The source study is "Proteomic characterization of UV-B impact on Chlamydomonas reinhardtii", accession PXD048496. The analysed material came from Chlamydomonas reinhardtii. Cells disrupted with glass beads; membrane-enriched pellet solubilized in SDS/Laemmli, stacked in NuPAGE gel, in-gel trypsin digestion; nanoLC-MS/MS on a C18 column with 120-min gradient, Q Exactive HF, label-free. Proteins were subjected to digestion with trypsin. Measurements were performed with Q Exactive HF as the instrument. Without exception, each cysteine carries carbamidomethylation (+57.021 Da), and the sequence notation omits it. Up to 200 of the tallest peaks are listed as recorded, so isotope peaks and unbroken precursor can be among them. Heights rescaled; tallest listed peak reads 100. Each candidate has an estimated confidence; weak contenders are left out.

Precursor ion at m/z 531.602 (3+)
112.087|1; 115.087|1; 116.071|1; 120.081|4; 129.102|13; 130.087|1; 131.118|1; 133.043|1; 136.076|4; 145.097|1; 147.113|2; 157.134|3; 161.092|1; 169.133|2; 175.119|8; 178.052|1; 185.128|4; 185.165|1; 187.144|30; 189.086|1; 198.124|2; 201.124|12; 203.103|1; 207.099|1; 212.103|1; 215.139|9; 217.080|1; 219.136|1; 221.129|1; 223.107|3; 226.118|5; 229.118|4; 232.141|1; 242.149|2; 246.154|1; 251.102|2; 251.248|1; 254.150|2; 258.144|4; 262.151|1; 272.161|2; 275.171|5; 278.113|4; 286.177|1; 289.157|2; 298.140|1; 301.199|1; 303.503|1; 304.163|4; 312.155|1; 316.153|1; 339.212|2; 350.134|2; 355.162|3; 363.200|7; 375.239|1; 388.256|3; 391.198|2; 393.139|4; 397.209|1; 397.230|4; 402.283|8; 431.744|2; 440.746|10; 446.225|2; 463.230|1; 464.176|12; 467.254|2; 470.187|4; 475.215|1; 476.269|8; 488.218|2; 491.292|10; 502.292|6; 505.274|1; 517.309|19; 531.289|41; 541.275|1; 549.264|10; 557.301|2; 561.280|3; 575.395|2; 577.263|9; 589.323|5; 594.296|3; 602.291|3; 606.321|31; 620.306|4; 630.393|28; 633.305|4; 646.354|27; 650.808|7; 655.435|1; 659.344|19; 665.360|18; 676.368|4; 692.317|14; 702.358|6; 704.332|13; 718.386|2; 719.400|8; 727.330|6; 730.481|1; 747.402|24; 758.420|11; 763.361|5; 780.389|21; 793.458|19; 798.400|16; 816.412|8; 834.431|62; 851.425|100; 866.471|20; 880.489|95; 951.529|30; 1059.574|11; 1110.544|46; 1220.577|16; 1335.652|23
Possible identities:
- (ac)-SKPQEDFLDKTSR	98%
Chemical formula: C68H109N19O25
Bonds covered: 9 of 12
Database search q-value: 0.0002
Protein: Peroxisomal biogenesis factor 11 (CHLRE_12g540500v5, A0A2K3D6X8)
Residues: 2-14
Protein's organism: Chlamydomonas reinhardtii
Neutral mass: 1591.784 Da
Residues the ladder does not order: S1-K2, P3-Q4, E5-D6
Fragment annotation: 112.09 immonium R-NH3, 120.08 immonium F, 175.12 y1, 246.15 y4 2+, 258.14 b2, 262.15 y2, 298.14 b5-NH3 2+, 355.16 b6-H2O 2+, 363.20 y3, 491.29 y4, 594.30 b5-H2O, 606.32 y5, 719.40 y6, 727.33 b6, 866.47 y7, 1110.54 y9, 1220.58 y10-H2O, 1335.65 y11